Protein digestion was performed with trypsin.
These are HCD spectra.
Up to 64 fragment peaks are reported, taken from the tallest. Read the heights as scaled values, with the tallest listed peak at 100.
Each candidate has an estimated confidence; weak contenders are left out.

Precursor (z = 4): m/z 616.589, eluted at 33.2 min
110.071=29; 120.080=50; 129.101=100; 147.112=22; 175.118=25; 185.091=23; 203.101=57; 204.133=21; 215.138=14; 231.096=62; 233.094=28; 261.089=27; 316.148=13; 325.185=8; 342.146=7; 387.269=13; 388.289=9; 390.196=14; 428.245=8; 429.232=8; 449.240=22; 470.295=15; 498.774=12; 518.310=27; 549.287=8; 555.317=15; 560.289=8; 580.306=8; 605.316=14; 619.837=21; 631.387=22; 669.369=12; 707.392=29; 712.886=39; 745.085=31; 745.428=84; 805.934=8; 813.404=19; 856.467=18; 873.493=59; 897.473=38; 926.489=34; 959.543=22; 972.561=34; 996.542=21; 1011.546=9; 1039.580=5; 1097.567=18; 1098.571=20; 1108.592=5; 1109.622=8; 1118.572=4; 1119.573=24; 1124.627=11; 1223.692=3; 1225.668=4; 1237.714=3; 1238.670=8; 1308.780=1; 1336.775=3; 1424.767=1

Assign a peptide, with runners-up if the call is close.
TELPRDTLLSVEIVHELKGEGK
ID confidence: 99%

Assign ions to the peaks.
110.07 is imm. H, 129.10 is y1-H2O, 147.11 is y1, 203.10 is a2, 204.13 is y2, 215.14 is int. TL, 231.10 is b2, 316.15 is y3-NH3, 390.20 is y4, 428.25 is int. ELKG, 429.23 is int. LSVE, 449.24 is y8^2, 498.77 is y9^2, 555.32 is y10^2, 580.31 is b5-NH3, 619.84 is y11^2, 669.37 is y12^2, 707.39 is y19^3, 712.89 is y13^2, 745.09 is y20^3, 813.40 is b7, 897.47 is y8, 926.49 is b8, 996.54 is y9, 1039.58 is b9, 1108.59 is b10-H2O, 1109.62 is y10, 1225.67 is b11, 1238.67 is y11, 1424.77 is y13

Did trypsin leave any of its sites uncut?
Yes: after R5 and K18 (2 in all).